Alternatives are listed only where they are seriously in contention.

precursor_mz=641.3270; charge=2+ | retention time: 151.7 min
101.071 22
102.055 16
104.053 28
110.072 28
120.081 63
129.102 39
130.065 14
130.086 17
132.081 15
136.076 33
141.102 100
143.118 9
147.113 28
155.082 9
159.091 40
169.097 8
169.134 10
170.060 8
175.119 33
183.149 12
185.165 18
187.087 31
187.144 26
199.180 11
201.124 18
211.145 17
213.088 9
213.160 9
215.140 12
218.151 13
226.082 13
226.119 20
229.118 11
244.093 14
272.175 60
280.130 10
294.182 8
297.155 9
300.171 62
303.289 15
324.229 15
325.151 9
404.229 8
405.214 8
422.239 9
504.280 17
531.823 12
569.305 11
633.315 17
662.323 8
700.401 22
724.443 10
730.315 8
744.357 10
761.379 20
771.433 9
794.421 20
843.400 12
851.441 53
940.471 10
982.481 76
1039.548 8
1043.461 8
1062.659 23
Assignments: 101.071 [Q immonium], 104.053 [M immonium], 120.081 [F immonium], 129.102 [y1-H2O], 130.086 [y1-NH3], 147.113 [y1], 159.091 [W immonium], 272.175 [a2], 294.182 [y2], 300.171 [b2], 404.229 [y3-H2O], 405.214 [y3-NH3], 422.239 [y3], 569.305 [y4], 794.421 [y6], 851.441 [y7], 982.481 [y8]
Possible peptides: {"LWMGPQFQFK": 0.99}
Modified residues: none
Molecular formula: C63H88N14O13S
Mass error: +1.4 ppm
Cleavages seen: 7 of 9
Taxon: Homo sapiens

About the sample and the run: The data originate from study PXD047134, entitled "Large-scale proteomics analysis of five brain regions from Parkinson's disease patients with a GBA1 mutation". The analysed material came from Homo sapiens. Sample conditions: material: brain tissue; clinical group: idiopathic Parkinson's disease. Proteins were proteolysed with trypsin. Acquisition: HCD on Q Exactive HF.